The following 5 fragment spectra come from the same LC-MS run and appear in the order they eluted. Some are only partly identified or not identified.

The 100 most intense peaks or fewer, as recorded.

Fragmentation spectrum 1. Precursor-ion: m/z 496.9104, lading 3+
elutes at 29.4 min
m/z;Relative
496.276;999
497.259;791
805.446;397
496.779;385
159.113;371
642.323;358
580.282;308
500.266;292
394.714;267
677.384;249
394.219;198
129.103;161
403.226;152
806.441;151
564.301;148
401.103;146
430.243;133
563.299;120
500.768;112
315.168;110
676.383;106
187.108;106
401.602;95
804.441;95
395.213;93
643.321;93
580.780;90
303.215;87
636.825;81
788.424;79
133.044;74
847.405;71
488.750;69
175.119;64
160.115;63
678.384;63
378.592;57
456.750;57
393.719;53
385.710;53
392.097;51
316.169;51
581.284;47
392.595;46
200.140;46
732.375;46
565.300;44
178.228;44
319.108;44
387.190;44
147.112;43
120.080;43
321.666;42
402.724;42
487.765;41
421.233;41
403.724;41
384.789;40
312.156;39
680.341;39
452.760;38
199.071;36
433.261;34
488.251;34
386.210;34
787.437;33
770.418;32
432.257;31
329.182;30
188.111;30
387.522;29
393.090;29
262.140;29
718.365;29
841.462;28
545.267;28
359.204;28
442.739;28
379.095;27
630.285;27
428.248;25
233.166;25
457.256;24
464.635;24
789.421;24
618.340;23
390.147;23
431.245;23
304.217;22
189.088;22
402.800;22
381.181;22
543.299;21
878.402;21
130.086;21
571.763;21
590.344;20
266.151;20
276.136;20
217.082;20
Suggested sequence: ESLC(+57.02)SAAKPDAPSR, probability 99%
Explained intensity: 26%; Order taken from the database: P12-S13
What each peak is: {"175.119": "y1", "359.204": "y3", "430.243": "y4", "545.267": "y5", "642.323": "y6", "321.666": "y6^2", "770.418": "y7", "385.710": "y7^2", "841.462": "y8", "421.233": "y8^2", "456.750": "y9^2", "500.266": "y10^2", "580.282": "y11^2", "387.190": "y11^3", "636.825": "y12^2", "680.341": "y13^2", "217.082": "b2", "847.405": "b8", "571.763": "y11-NH3^2", "199.071": "b2-H2O", "312.156": "b3-H2O", "189.088": "a2", "319.108": "int C(+57.02)SA", "381.181": "int PDAP", "390.147": "int C(+57.02)SAA", "133.044": "imm C(cam)", "386.210": "y7^2 M+1", "387.522": "y11^3 M+1", "431.245": "y4 M+1", "457.256": "y9^2 M+1", "500.768": "y10^2 M+1", "580.780": "y11^2 M+1", "581.284": "y11^2 M+2", "643.321": "y6 M+1"}
Probably co-isolated: SVQLMEKR (2+), giving b2 187.108, y2 303.215, b3 315.168, y3 432.257, y4 563.299, y5 676.383, y6 804.441

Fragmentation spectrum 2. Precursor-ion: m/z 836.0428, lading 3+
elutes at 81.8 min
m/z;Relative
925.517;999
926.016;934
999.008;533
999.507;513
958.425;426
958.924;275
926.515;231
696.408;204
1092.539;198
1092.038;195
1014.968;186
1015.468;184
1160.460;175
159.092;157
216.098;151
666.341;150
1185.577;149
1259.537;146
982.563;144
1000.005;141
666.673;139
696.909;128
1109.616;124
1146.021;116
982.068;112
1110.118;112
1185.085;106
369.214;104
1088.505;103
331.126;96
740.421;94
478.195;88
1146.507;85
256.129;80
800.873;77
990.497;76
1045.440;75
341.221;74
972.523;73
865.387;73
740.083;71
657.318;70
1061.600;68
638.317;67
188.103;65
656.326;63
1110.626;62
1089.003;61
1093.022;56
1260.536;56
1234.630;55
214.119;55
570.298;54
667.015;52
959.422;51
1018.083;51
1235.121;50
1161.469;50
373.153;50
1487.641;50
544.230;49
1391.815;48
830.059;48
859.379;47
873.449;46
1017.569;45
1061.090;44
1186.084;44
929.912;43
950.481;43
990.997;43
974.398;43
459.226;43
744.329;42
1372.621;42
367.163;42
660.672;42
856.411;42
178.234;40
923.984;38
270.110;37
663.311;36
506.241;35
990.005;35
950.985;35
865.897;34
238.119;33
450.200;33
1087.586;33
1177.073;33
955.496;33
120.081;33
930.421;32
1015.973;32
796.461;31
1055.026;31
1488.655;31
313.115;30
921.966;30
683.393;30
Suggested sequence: NTDFLGEELDIVDADSHEAC(+57.02)QK, probability 99%
Explained intensity: 28%; Order taken from the database: N1-T2, S16-E18, A19-K22
What each peak is: {"506.241": "y4", "859.379": "y7", "974.398": "y8", "1045.440": "y9", "1160.460": "y10", "1259.537": "y11", "1372.621": "y12", "1487.641": "y13", "744.329": "y13^2", "800.873": "y14^2", "865.387": "y15^2", "929.912": "y16^2", "958.425": "y17^2", "1014.968": "y18^2", "1088.505": "y19^2", "1146.021": "y20^2", "216.098": "b2", "331.126": "b3", "478.195": "b4", "313.115": "b3-H2O", "188.103": "a2", "450.200": "a4", "120.081": "imm F", "930.421": "y16^2 M+1", "958.924": "y17^2 M+1", "959.422": "y17^2 M+2", "1015.468": "y18^2 M+1", "1015.973": "y18^2 M+2", "1089.003": "y19^2 M+1", "1161.469": "y10 M+1", "1260.536": "y11 M+1", "1488.655": "y13 M+1"}
Probably co-isolated: VNYQTGPIVWGEPGTNGQHAFYQLIHQGTK (4+), giving b2 214.119, y5 570.298, b6 663.311, b8 873.449, b9 972.523

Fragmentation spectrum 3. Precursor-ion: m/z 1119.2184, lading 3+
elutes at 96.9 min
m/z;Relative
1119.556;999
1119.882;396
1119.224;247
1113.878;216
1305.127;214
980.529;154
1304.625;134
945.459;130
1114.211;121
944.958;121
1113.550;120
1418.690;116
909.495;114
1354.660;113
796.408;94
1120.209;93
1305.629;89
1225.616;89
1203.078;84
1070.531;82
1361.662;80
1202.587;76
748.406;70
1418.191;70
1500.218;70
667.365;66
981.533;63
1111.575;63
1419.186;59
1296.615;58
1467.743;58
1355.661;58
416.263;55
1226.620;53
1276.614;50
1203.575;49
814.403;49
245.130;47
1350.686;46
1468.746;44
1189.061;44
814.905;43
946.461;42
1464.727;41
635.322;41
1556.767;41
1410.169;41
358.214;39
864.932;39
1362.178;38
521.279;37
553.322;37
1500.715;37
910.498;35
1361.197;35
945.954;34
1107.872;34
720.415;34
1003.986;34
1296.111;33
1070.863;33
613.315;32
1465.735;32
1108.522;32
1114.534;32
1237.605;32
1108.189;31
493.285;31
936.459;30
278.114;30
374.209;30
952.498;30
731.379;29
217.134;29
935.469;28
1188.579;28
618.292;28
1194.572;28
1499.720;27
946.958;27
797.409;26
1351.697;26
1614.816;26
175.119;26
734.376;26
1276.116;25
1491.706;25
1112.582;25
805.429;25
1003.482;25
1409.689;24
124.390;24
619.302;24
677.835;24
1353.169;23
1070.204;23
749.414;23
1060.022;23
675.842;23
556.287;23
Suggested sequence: FPLYNLGFGNNLNYNFLENMALENHGLAR, probability 55%; else PFLYNLGFGNNLNYNFLENMALENHGLAR, probability 40%
These differ by one swap of neighbours.
What each peak is (top candidate): {"175.119": "y1", "416.263": "y4", "553.322": "y5", "667.365": "y6", "796.408": "y7", "909.495": "y8", "980.529": "y9", "1111.575": "y10", "556.287": "y10^2", "1225.616": "y11", "613.315": "y11^2", "1354.660": "y12", "677.835": "y12^2", "1467.743": "y13", "734.376": "y13^2", "1614.816": "y14", "864.932": "y15^2", "1003.482": "y17^2", "1060.022": "y18^2", "1202.587": "y21^2", "1276.116": "y22^2", "1304.625": "y23^2", "1418.191": "y25^2", "1499.720": "y26^2", "1070.204": "y28^3", "245.130": "b2", "358.214": "b3", "521.279": "b4", "635.322": "b5", "748.406": "b6", "805.429": "b7", "952.498": "b8", "1237.605": "b11", "1350.686": "b12", "1464.727": "b13", "1296.111": "y23-NH3^2", "1409.689": "y25-NH3^2", "618.292": "b5-NH3", "731.379": "b6-NH3", "935.469": "b8-NH3", "217.134": "a2", "493.285": "a4", "720.415": "a6", "1113.550": "precursor-NH3^3", "1119.224": "precursor^3", "278.114": "int YN", "374.209": "int PLY", "749.414": "b6 M+1", "797.409": "y7 M+1", "910.498": "y8 M+1", "981.533": "y9 M+1", "1003.986": "y17^2 M+1", "1070.531": "y28^3 M+1", "1070.863": "y28^3 M+2", "1112.582": "y10 M+1", "1113.878": "precursor-NH3^3 M+1", "1114.211": "precursor-NH3^3 M+2", "1203.078": "y21^2 M+1", "1203.575": "y21^2 M+2", "1226.620": "y11 M+1", "1276.614": "y22^2 M+1", "1296.615": "y23-NH3^2 M+1", "1305.127": "y23^2 M+1", "1305.629": "y23^2 M+2", "1351.697": "b12 M+1", "1355.661": "y12 M+1", "1418.690": "y25^2 M+1", "1419.186": "y25^2 M+2", "1465.735": "b13 M+1", "1468.746": "y13 M+1", "1500.218": "y26^2 M+1", "1500.715": "y26^2 M+2"}

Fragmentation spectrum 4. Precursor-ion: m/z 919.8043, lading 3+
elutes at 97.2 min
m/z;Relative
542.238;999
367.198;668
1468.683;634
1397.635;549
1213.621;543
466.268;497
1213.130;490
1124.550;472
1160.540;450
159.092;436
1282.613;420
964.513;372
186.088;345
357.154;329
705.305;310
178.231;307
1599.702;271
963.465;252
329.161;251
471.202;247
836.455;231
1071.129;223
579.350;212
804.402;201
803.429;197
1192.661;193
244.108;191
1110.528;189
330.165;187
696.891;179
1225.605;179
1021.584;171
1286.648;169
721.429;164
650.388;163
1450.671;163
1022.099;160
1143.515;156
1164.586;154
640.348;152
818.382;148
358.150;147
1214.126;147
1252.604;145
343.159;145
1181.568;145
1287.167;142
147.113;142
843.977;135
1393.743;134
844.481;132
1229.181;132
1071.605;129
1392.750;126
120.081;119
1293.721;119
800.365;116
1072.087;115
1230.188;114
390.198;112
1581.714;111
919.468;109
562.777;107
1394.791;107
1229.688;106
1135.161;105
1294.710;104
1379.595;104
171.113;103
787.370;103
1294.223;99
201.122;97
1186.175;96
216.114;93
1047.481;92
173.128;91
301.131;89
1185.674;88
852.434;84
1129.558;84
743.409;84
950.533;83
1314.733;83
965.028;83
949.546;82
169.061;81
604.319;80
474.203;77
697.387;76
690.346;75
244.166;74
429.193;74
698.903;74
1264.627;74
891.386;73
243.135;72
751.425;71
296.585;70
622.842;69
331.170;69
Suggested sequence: GQFPWQVLLHGEIAAFC(+57.02)GGSIVNEK, probability 90%
Explained intensity: 20%; Order taken from the database: G1-Q2, W5-I13, G18-V22, N23-E24
What each peak is: {"147.113": "y1", "390.198": "y3", "803.429": "y8", "963.465": "y9", "1110.528": "y10", "1181.568": "y11", "1252.604": "y12", "1164.586": "y21^2", "1213.130": "y22^2", "1286.648": "y23^2", "186.088": "b2", "169.061": "b2-NH3", "120.081": "imm F", "159.092": "imm W", "1213.621": "y22^2 M+1", "1214.126": "y22^2 M+2"}

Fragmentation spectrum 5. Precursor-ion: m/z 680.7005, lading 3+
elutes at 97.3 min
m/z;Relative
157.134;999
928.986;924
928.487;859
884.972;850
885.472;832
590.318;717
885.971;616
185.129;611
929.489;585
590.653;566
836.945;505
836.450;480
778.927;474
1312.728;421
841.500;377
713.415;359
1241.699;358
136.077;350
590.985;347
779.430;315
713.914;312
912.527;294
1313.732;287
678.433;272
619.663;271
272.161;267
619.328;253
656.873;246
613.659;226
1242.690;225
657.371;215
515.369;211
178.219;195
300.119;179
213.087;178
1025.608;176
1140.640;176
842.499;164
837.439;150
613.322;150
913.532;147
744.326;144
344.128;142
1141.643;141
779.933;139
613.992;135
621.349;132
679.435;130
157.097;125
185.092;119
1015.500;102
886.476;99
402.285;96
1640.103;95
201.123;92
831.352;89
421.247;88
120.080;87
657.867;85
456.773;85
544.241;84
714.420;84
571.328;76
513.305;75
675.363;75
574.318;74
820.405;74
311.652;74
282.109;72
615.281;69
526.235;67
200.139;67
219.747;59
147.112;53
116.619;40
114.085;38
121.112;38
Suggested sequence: ALSPDMLATDLAYYLVRK, probability 99%
Explained intensity: 89%; Order taken from the database: A1-L2, V16-R17
What each peak is: {"147.112": "y1", "402.285": "y3", "515.369": "y4", "678.433": "y5", "841.500": "y6", "421.247": "y6^2", "912.527": "y7", "456.773": "y7^2", "1025.608": "y8", "513.305": "y8^2", "1140.640": "y9", "1241.699": "y10", "621.349": "y10^2", "1312.728": "y11", "656.873": "y11^2", "713.415": "y12^2", "778.927": "y13^2", "836.450": "y14^2", "884.972": "y15^2", "590.318": "y15^3", "928.487": "y16^2", "619.328": "y16^3", "185.129": "b2", "272.161": "b3", "615.281": "b6", "157.134": "a2", "157.097": "int SP-CO", "185.092": "int SP", "201.123": "int LS", "213.087": "int PD", "282.109": "int SPD-H2O", "300.119": "int SPD", "344.128": "int PDM", "136.077": "imm Y", "590.653": "y15^3 M+1", "590.985": "y15^3 M+2", "619.663": "y16^3 M+1", "657.371": "y11^2 M+1", "657.867": "y11^2 M+2", "679.435": "y5 M+1", "713.914": "y12^2 M+1", "714.420": "y12^2 M+2", "779.430": "y13^2 M+1", "779.933": "y13^2 M+2", "836.945": "y14^2 M+1", "837.439": "y14^2 M+2", "842.499": "y6 M+1", "885.472": "y15^2 M+1", "885.971": "y15^2 M+2", "886.476": "y15^2 M+3", "913.532": "y7 M+1", "928.986": "y16^2 M+1", "929.489": "y16^2 M+2", "1141.643": "y9 M+1", "1313.732": "y11 M+1"}

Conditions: Peptides were produced with trypsin as the protease. The spectra come from Orbitrap Fusion Lumos, and fragmentation was by HCD.